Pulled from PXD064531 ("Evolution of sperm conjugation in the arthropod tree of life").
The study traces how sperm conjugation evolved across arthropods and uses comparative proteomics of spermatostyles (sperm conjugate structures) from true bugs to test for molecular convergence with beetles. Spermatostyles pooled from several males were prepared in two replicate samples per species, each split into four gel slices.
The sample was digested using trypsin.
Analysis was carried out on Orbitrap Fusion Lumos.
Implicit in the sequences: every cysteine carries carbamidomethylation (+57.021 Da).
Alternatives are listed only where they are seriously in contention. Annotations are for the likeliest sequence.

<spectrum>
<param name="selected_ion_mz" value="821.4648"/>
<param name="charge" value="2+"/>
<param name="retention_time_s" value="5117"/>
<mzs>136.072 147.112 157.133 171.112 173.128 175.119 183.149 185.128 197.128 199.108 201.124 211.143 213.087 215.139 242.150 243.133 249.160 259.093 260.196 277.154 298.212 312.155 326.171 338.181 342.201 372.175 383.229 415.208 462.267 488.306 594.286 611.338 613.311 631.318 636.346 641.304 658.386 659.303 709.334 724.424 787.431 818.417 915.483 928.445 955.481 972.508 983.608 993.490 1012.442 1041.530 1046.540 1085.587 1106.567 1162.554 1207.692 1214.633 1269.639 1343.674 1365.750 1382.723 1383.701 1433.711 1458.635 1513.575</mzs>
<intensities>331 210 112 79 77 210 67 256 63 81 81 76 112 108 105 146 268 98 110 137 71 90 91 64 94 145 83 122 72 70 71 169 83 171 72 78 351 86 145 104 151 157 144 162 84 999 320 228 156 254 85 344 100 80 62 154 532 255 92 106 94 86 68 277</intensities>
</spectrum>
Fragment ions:
y1	147.112
y2	260.196
y4	488.306
y9	983.608
y11	1207.692
y13	1365.750
b2	277.154
b6	659.303
b9	928.445
b10	1041.530
b12	1269.639
b13	1382.723
b6-H2O	641.304
a2	249.160
a6	631.318
internal ALI	298.212
internal LID	342.201
internal PTAL	383.229
internal PTALID	611.338
Y immonium	136.072
Ranking:
1) YLSASHPTALIDLIK - 99%
PTMs: none
Formula: C76H124N18O22
Calculated monoisotopic mass: 1640.9138 Da
Error: +0.8 ppm
Explained intensity: 34%
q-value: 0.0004
Specificity: one end was not made by the enzyme